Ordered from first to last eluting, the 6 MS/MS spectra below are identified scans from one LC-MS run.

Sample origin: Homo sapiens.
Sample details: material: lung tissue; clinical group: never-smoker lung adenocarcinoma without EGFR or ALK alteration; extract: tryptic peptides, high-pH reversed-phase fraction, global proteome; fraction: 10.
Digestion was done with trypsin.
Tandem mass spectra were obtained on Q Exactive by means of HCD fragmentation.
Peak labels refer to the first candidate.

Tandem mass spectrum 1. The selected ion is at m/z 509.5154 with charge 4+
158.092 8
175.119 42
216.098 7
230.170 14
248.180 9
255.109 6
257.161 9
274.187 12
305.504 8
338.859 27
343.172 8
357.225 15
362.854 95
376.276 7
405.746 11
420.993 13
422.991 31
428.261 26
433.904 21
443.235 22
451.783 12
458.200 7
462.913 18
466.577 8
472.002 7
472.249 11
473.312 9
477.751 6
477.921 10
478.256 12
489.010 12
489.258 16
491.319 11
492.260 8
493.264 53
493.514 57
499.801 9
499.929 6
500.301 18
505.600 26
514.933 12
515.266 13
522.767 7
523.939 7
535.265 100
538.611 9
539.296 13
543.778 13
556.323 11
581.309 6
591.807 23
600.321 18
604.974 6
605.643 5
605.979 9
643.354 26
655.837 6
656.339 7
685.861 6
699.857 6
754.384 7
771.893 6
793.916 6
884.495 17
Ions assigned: y(1) +R (175.119), y(2) +V (274.187), y(4) +AM[Oxidation] (492.260), b(6)+++ (305.504), b(8)++ +GD (543.778), b(8)+++ (362.854), b(9)++ +L (600.321), b(10)+++ +Q (443.235), b(11)+++ +S (472.249), b(12)++ +Q (771.893), b(12)+++ (514.933), b(13)+++ +A (538.611), y(1)-NH3 (158.092), y(2)-NH3 (257.161), y(3)-CH4SO (357.225), y(4)-CH4SO (428.261), y(5)-CH4SO (556.323), y(6)-CH4SO (643.354), y(8)-CH4SO (884.495), b(7)-NH3++ (477.751), b(8)-NH3++ (535.265), b(9)-NH3++ (591.807), b(10)-NH3++ (655.837), parent-CH4SO++++ (493.264), internal ERG (343.172), internal ERGD (458.200), tag ion (230.170), b(7)-NH3++ M+1 (478.256), parent-CH4SO++++ M+1 (493.514), b(12)+++ M+1 (515.266), b(10)-NH3++ M+1 (656.339)
Suggested sequence: [TMT6plex]-GERGERGDLQSQAM[Oxidation]VR isolated at M+1 0.99
Mods: a TMT 6/10/11-plex tag on the N-terminus and oxidation on M14 | Formula: C78[13C]4H141N28[15N]O29S | Matched intensity: 65% | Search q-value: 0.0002 | Order taken from the database: G1-R6, G7-D8

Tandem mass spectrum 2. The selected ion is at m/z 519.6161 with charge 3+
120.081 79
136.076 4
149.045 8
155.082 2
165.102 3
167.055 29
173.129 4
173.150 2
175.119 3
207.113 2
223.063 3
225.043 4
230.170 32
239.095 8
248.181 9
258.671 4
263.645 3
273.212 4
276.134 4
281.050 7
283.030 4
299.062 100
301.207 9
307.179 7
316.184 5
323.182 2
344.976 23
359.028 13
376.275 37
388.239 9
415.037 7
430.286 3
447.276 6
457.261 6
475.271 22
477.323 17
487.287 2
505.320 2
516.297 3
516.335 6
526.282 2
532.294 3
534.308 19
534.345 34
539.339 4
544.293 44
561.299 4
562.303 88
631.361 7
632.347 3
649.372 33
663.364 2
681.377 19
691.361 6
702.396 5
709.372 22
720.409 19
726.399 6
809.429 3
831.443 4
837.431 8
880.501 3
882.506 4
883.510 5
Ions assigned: y(1) +K[TMT6plex] (376.275), y(2) +T (477.323), y(3) +G (534.345), y(4) +N[Deamidated] (649.372), y(5) +A (720.409), b(1) +[TMT6plex]-A (301.207), b(2) +S (388.239), b(3) +S (475.271), b(4) +S (562.303), b(5) +F (709.372), b(6) +Q (837.431), y(3)-H2O (516.335), y(3)-H2O++ (258.671), y(4)-H2O (631.361), y(4)-NH3 (632.347), y(4)-H2O++ (316.184), y(5)-H2O (702.396), y(6)-NH3 (831.443), b(3)-H2O (457.261), b(4)-H2O (544.293), b(5)-H2O (691.361), a(1) (273.212), a(3) (447.276), a(4) (534.308), a(5) (681.377), internal FQ (276.134), immonium F (120.081), tag ion (230.170)
Suggested sequence: [TMT6plex]-ASSSFQAN[Deamidated]GTK[TMT6plex] 0.90
Mods: a TMT 6/10/11-plex tag on the N-terminus, deamidation on N8 and a TMT 6/10/11-plex tag on K11 | Formula: C61[13C]8H111N15[15N]2O23 | Precursor error: +1.1 ppm | Matched intensity: 65% | Order taken from the database: none

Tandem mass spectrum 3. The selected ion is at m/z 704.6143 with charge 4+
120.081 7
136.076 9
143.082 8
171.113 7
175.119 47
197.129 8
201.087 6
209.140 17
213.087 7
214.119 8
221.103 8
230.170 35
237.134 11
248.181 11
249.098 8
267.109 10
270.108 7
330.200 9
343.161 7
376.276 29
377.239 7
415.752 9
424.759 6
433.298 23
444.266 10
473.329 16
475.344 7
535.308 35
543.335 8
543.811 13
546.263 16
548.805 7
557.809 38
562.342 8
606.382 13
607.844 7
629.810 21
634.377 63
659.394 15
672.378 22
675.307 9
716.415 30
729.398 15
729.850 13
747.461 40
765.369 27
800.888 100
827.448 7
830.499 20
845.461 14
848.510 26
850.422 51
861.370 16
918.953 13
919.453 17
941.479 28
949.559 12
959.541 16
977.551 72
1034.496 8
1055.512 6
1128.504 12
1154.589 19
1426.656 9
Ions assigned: y(1) +R (175.119), y(6) (546.263), y(7) +E (675.307), y(9) +GE (861.370), y(13)++ (629.810), y(15)++ +AE (729.850), y(16)++ +A (765.369), y(17)++ +A (800.888), y(18)++ +V (850.422), y(19)++ +H (918.953), b(1) +[TMT6plex]-F (377.239), b(3) +GT (535.308), b(4) +V (634.377), b(5) +L (747.461), b(6) +T (848.510), b(7) +E (977.551), b(8)++ +H (557.809), y(12)-NH3 (1128.504), b(6)-H2O (830.499), b(7)-H2O (959.541), b(8)-H2O++ (548.805), a(4) (606.382), a(7) (949.559), internal AA (143.082), internal VA (171.113), internal AE (201.087), internal HV-CO (209.140), internal AAA (214.119), internal HV (237.134), internal EH-H2O (249.098), internal EH (267.109), internal AAAE (343.161), immonium F (120.081), tag ion (230.170), y(19)++ M+1 (919.453)
Suggested sequence: [TMT6plex]-FGTVLTEHVAAAELGARGEEAAGGDR isolated at M+2 0.99
Mods: a TMT 6/10/11-plex tag on the N-terminus | Formula: C117[13C]4H194N35[15N]O41 | Matched intensity: 69% | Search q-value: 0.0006 | Order taken from the database: G2-T3, A12-E13, L14-R17, G18-E19, A21-D25

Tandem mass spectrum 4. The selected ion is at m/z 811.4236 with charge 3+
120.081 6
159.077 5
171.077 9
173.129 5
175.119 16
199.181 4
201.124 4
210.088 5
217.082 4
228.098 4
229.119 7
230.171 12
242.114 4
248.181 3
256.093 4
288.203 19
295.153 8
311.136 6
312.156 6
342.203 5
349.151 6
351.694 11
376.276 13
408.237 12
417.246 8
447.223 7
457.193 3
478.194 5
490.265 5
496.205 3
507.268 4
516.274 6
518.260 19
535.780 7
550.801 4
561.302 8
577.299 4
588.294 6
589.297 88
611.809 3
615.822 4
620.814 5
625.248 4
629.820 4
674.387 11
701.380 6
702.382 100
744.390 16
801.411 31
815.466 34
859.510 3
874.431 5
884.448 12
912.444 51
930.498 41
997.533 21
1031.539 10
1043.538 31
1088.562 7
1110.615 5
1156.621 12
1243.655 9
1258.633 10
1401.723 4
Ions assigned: y(1) +R (175.119), y(2) +I (288.203), y(3) +E (417.246), y(6) +PTE (744.390), y(7) +G (801.411), y(9) +IT[Formyl] (1043.538), y(10) +L (1156.621), y(11) +S (1243.655), y(13) +GT (1401.723), b(2) +[TMT6plex]-GC[Carbamidomethyl] (447.223), b(3) +A (518.260), b(4) +A (589.297), b(5) +I (702.382), b(6) +L (815.466), b(7) +D (930.498), b(8) +T (1031.539), b(9) +G (1088.562), y(8)-H2O (912.444), b(11)-H2O (1258.633), a(3) (490.265), a(4) (561.302), a(5) (674.387), internal TG (159.077), internal SL-CO (173.129), internal SL (201.124), internal DT (217.082), internal LD (229.119), internal ILD (342.203), internal PTEE (457.193), tag ion (230.171)
Suggested sequence: [TMT6plex]-GC[Carbamidomethyl]AAILDTGTSLIT[Formyl]GPTEEIR 0.85
Mods: a TMT 6/10/11-plex tag on the N-terminus, carbamidomethylation on C2 and formylation on T14 | Formula: C100[13C]4H175N26[15N]O37S | Precursor error: +0.9 ppm | Matched intensity: 73% | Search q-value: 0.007 | Order taken from the database: G1-C2, I13-T14, P16-E18

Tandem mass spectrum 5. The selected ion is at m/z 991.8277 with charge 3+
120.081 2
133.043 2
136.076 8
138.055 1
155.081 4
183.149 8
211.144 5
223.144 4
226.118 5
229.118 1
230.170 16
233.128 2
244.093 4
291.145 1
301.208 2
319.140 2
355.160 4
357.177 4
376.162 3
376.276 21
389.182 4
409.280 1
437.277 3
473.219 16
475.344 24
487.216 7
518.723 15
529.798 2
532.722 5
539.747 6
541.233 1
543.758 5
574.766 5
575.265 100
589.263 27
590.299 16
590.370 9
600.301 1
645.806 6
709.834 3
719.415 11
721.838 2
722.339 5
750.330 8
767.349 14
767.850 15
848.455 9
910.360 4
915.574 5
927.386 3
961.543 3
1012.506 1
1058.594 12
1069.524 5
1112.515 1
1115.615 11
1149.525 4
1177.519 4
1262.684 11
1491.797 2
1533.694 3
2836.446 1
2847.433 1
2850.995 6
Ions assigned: y(1) +K[TMT6plex] (376.276), y(2) +V (475.344), y(3) +D (590.370), y(4) +E (719.415), y(5) +E (848.455), y(6) +L (961.543), y(7) +P (1058.594), y(7)++ (529.798), y(8) +G (1115.615), y(9) +F (1262.684), b(1) +[TMT6plex]-A (301.208), b(4) +SSD (590.299), b(5) +C[Carbamidomethyl] (750.330), b(6) +C[Carbamidomethyl] (910.360), b(9)-CH4SO (1177.519), b(12)-CH4SO (1533.694), a(5) (722.339), internal LQD (357.177), immonium F (120.081), immonium C(cam) (133.043), tag ion (230.170)
Suggested sequence: [TMT6plex]-ASSDC[Carbamidomethyl]C[Carbamidomethyl]M[Oxidation]ALLQDIFGPLEEDVK[TMT6plex] isolated at M+1 0.90
Mods: a TMT 6/10/11-plex tag on the N-terminus, carbamidomethylation on C5, carbamidomethylation on C6, oxidation on M7 and a TMT 6/10/11-plex tag on K22 | Formula: C121[13C]8H208N28[15N]2O43S3 | Matched intensity: 36% | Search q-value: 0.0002 | Order taken from the database: S2-D4, M7-I13

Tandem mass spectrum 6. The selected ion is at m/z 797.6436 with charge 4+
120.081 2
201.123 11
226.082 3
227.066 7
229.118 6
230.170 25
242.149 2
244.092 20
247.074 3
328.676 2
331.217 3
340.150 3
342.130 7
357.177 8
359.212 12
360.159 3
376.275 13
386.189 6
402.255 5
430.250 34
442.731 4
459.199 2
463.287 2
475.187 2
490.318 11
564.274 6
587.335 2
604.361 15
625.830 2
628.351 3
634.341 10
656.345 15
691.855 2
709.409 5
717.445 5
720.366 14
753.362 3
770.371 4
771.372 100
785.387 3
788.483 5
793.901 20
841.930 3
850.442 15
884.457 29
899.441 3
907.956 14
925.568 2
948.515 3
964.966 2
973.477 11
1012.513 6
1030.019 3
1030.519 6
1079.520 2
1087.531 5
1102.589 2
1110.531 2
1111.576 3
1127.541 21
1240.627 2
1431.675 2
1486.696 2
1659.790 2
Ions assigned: y(1) +K[TMT6plex] (376.275), y(2) +N (490.318), y(3) +N (604.361), y(4) +L (717.445), y(5) +A (788.483), y(6) +C[Carbamidomethyl] (948.515), y(7) +Y (1111.576), y(8)++ +R (634.341), y(9)++ +D (691.855), y(10)++ +G (720.366), y(11)++ +F (793.901), y(12)++ +I (850.442), y(13)++ +D (907.956), y(14)++ +M (973.477), y(15)++ +L (1030.019), y(16)++ +D (1087.531), b(1) +[TMT6plex]-E (359.212), b(2) +A (430.250), b(4) +PE (656.345), b(5) +D (771.372), b(6) +I (884.457), b(7) +Q (1012.513), b(8) +D (1127.541), b(9) +L (1240.627), b(11) +MD (1486.696), y(3)-NH3 (587.335), y(8)-NH3++ (625.830), y(11)-NH3++ (785.387), y(12)-NH3++ (841.930), y(13)-NH3++ (899.441), y(14)-NH3++ (964.966), b(5)-H2O (753.362), a(1) (331.217), a(2) (402.255), a(4) (628.351), internal DI-CO (201.123), internal DI (229.118), internal IQ (242.149), internal QD (244.092), internal MD (247.074), internal PED (342.130), internal DIQ (357.177), internal DLM (360.159), internal C[Carbamidomethyl]ALN (459.199), internal DLMD (475.187), immonium F (120.081), tag ion (230.170), y(15)++ M+1 (1030.519)
Suggested sequence: [TMT6plex]-EAPEDIQDLMDIFGDRYC[Carbamidomethyl]ALNNK[TMT6plex] isolated at M+2 0.90
Mods: a TMT 6/10/11-plex tag on the N-terminus, carbamidomethylation on C18 and a TMT 6/10/11-plex tag on K23 | Formula: C132[13C]8H219N33[15N]2O45S2 | Matched intensity: 90% | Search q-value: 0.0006 | Order taken from the database: P3-E4